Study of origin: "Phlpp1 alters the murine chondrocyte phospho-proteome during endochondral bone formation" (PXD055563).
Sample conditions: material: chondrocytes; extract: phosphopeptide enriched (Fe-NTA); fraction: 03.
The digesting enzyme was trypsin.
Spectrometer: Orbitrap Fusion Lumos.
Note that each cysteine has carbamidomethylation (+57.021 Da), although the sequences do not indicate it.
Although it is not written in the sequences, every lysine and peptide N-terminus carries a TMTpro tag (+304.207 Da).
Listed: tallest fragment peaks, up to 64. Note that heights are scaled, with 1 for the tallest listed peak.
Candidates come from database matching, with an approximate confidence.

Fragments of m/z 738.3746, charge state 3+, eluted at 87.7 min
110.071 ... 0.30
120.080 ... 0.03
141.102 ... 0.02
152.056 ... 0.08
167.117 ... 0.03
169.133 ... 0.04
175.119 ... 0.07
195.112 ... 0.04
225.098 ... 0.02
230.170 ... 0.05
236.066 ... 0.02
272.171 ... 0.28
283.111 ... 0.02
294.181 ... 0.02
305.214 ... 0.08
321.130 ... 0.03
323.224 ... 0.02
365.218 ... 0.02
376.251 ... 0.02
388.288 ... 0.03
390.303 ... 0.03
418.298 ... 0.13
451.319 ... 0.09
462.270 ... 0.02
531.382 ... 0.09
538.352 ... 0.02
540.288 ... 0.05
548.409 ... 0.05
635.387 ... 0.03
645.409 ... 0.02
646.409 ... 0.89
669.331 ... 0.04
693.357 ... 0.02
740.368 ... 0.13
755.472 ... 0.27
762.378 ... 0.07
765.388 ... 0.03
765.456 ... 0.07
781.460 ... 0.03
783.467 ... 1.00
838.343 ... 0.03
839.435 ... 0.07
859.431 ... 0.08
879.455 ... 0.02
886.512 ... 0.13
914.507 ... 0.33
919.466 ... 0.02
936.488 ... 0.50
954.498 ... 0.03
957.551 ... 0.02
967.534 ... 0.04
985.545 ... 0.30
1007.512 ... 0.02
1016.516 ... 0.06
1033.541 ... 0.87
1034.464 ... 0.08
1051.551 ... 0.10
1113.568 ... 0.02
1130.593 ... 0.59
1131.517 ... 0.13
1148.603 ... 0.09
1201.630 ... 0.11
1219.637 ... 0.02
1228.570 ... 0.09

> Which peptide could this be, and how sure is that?
LLDHMAPPPVAEQAS(+79.97)PR
Conf.: 99%

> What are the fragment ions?
mz,ion
175.12,y1
272.17,y2
838.34,y7
1034.46,y9
1131.52,y10
1228.57,y11
418.30,b1
531.38,b2
646.41,b3
783.47,b4
914.51,b5
985.55,b6
540.29,y5-H3PO4
669.33,y6-H3PO4
740.37,y7-H3PO4
839.44,y8-H3PO4
936.49,y9-H3PO4
1033.54,y10-H3PO4
1130.59,y11-H3PO4
1201.63,y12-H3PO4
765.46,b4-H2O
967.53,b6-H2O
879.46,b14-NH3 2+
390.30,a1
755.47,a4
886.51,a5
957.55,a6
167.12,int(PP-CO)
195.11,int(PP)
294.18,int(PPV)
365.22,int(PPVA)
462.27,int(PPPVA)
110.07,immonium H
305.21,tag ion

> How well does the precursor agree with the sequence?
Expected m/z 738.3752; deviation -0.7 ppm.